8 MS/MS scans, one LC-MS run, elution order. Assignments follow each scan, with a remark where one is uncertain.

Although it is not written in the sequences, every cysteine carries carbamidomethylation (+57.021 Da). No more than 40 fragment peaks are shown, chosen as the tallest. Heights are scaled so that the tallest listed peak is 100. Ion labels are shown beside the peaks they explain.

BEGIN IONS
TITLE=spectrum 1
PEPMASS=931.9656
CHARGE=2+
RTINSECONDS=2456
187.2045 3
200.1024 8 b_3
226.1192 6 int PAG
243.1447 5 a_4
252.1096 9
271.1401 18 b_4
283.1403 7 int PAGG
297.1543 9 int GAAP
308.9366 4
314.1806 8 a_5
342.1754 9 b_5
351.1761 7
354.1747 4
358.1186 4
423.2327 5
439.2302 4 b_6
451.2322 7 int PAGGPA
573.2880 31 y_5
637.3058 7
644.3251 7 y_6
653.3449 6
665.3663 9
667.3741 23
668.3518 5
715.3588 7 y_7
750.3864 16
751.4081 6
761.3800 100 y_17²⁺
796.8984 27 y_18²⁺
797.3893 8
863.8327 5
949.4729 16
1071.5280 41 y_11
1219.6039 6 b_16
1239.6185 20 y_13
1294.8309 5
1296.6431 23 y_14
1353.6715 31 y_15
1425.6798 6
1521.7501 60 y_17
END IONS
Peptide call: AAGAAPAGGPAPSTAAAPAEEK, probability 0.99
Explained intensity: 74%

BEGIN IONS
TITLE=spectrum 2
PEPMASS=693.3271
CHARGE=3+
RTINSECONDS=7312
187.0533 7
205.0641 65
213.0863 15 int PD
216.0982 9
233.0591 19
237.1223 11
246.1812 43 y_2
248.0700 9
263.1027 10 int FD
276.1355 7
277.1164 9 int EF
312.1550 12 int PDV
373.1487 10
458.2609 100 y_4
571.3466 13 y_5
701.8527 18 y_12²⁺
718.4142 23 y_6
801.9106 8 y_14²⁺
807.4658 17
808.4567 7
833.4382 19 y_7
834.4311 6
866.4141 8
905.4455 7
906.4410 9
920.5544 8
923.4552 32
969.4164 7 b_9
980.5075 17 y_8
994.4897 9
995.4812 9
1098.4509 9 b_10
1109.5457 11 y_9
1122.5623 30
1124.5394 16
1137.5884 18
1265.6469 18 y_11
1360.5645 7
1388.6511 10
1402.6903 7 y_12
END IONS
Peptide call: CAN(deam)ETVHGVEFDFIPDVK, probability 0.80; CANETVHGVEFDFIPDVK as its M+1 isotope, probability 0.20

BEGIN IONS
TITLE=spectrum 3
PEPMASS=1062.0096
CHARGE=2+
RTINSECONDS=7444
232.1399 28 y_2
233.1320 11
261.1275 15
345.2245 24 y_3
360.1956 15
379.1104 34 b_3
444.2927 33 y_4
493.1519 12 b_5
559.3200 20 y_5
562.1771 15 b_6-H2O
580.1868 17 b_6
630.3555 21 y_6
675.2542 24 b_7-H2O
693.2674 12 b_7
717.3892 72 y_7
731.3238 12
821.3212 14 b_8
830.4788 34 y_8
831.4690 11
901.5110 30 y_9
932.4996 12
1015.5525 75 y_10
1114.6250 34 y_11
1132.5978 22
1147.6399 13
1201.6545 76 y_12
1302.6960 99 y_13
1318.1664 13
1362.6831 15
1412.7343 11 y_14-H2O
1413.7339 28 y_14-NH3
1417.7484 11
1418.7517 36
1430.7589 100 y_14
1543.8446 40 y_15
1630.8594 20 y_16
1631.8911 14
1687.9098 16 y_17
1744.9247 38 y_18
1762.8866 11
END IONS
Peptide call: M(ox)ACGGSIQTSVNALSADVLGR, probability 0.99
Explained intensity: 81%

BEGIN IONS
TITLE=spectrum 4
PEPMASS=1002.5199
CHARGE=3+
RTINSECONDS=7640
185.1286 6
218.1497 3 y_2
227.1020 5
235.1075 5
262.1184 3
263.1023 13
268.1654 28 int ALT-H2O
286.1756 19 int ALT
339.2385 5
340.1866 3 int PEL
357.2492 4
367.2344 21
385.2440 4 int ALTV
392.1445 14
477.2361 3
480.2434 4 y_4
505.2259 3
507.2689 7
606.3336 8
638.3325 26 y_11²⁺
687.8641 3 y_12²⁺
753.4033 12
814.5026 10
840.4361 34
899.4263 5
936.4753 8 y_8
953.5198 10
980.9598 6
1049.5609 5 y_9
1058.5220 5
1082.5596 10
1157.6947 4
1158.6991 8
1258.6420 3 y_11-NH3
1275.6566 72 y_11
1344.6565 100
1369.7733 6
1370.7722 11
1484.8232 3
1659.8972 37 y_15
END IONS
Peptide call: APLTSRGSQQYRALTVPELTQQVFDAK as its M+1 isotope, probability 0.40; APLTSRGSQQ(deam)YRALTVPELTQQVFDAK, probability 0.25; APLTSRGSQ(deam)QYRALTVPELTQQVFDAK, probability 0.20

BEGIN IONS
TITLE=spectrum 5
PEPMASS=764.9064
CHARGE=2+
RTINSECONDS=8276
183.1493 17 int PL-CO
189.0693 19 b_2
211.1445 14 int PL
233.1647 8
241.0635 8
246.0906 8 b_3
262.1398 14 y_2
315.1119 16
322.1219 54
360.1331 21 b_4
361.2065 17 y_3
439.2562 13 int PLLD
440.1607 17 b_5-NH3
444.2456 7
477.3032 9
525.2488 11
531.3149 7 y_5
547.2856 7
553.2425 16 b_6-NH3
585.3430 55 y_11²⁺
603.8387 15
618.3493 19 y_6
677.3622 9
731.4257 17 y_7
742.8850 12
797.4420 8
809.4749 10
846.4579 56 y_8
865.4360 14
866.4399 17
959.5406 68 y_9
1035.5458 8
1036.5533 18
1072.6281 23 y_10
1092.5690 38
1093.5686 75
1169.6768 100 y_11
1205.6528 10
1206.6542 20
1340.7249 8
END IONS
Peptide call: GMGNPLLDISAVVDK, probability 0.99
Explained intensity: 57%

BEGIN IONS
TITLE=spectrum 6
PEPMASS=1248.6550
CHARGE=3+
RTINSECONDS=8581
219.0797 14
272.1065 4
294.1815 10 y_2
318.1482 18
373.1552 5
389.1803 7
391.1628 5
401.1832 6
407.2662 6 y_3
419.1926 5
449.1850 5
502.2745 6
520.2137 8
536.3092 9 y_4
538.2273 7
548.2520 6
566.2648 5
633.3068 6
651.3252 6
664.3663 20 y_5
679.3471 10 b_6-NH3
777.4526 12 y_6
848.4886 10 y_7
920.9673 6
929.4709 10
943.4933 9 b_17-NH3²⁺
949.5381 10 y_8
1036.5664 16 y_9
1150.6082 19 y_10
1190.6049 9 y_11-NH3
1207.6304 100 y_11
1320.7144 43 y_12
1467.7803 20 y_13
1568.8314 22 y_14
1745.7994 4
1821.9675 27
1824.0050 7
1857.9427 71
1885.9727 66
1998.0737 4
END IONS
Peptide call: (ac)-PNNVKTAVCDIPPRGLKMAATFIGNSTAIQELFK, probability 0.90
Explained intensity: 52%

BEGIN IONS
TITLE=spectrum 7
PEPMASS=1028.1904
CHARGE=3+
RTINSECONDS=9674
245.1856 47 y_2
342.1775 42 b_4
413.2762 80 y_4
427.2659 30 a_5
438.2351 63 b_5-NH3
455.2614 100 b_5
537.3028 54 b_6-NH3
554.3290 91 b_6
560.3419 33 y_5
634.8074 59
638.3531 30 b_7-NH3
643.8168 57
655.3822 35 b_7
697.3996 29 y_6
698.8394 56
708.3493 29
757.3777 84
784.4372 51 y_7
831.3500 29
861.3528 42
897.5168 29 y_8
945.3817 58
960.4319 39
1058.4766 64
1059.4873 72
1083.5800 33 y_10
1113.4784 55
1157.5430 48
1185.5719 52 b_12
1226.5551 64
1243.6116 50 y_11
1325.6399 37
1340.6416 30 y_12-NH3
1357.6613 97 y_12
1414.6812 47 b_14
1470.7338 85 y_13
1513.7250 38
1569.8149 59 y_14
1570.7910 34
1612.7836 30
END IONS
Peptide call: AVGNIVTGTDEQTQVVLNCDALSHFPALL, probability 0.99
Explained intensity: 57%

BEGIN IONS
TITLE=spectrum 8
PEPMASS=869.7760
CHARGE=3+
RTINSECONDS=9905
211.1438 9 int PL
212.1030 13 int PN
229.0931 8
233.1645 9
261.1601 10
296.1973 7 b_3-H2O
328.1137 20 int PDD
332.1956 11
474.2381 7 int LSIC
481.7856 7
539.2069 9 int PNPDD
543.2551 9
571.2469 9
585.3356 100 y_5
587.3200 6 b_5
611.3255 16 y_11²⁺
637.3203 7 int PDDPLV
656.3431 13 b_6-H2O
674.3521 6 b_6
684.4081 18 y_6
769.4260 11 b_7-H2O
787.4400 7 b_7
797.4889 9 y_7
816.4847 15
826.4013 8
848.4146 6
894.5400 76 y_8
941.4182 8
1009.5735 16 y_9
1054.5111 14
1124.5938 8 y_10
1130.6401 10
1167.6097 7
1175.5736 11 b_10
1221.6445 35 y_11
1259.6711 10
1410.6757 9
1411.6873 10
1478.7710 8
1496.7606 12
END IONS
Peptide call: LLSICSLLCDPNPDDPLVPEIAR, probability 0.98
Explained intensity: 69%

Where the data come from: The sample was sourced from Homo sapiens. Sample conditions: run type: fraction series; material: cell lysate tryptic digest; method: 2D SCX-RP UHPLC-MS/MS, long gradients; fraction: SCX 20 mM salt step. Fragmentation = HCD.